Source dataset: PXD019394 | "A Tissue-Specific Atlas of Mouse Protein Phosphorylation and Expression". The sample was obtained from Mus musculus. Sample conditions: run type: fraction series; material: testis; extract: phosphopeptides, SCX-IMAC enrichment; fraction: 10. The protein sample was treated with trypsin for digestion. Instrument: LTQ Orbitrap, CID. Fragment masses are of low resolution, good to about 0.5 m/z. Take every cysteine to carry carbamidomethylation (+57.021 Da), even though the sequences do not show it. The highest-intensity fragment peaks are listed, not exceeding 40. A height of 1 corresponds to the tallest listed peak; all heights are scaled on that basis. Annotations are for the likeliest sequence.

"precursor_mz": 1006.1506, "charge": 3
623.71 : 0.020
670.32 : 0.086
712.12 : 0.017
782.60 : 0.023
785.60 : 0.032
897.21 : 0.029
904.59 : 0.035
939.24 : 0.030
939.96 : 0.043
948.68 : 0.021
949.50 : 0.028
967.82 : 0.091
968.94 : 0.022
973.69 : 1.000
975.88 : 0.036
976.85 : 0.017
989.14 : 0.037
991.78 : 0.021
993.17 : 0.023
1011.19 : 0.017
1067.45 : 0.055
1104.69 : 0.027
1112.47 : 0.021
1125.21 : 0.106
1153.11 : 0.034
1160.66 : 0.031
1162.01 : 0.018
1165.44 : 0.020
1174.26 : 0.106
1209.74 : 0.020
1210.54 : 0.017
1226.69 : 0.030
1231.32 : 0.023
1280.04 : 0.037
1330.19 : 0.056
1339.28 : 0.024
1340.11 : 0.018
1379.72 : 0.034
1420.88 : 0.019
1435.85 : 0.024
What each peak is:
  973.69 precursor-H3PO4^3
  1125.21 b21-H3PO4^2
  1174.26 b21^2
  670.32 y6
  1330.19 b25-H3PO4^2
  939.96 b17-H3PO4^2
  1280.04 b23^2
  989.14 b17^2
  904.59 b16-H3PO4^2
  1153.11 y21^2
  785.60 y7
  1160.66 y22-H3PO4^2
  1226.69 y12
  897.21 y17^2
  1339.28 y25-H3PO4^2
  1435.85 b26^2
  1231.32 b23-H3PO4^2
Rank 1: IKEEVLS(ph)ESETEAHQDAAALDPDVVIK
Confidence: uncertain
Could also be: IKEEVLSES(ph)ETEAHQDAAALDPDVVIK, outside chance; IKEEVLSESET(ph)EAHQDAAALDPDVVIK, outside chance
Protein: Anaphase-promoting complex subunit 4 (Anapc4, Q91W96)
Position in protein: 771-797
Species: Mus musculus
Precursor neutral mass: 3015.430 Da